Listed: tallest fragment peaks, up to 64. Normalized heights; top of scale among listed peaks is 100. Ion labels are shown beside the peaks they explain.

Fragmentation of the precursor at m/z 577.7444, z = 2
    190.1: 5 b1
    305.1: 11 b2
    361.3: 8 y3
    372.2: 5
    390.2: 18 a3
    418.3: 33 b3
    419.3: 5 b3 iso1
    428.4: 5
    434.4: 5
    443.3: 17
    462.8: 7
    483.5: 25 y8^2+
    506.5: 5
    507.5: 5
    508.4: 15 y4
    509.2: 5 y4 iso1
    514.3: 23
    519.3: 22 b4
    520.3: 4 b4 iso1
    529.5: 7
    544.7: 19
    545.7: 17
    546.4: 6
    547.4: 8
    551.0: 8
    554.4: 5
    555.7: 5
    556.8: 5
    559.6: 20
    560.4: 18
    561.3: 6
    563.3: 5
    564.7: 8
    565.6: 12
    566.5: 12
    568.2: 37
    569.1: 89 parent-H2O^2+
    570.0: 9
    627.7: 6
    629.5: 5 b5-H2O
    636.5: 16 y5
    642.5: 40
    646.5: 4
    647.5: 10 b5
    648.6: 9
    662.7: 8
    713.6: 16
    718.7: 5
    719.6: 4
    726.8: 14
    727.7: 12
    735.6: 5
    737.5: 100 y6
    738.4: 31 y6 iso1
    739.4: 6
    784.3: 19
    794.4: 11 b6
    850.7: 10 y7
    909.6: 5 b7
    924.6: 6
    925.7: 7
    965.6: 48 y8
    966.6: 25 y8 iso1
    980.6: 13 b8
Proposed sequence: [Acetyl]-M[Oxidation]DITQM[Oxidation]DAR
Confidence: 50%
Runners-up: [Acetyl]-M[Oxidation]DLTQM[Oxidation]DAR (50%)
I/L variants: identical fragment masses.

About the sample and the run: Sample: Selaginella moellendorffii. The sample: run type: fraction series; material: green tissue; extract: native protein extract, size exclusion chromatography; fraction: SEC fraction 04. The protease used was trypsin. The measurements were made on Orbitrap Fusion Lumos. Fragment tolerance: 0.5 m/z.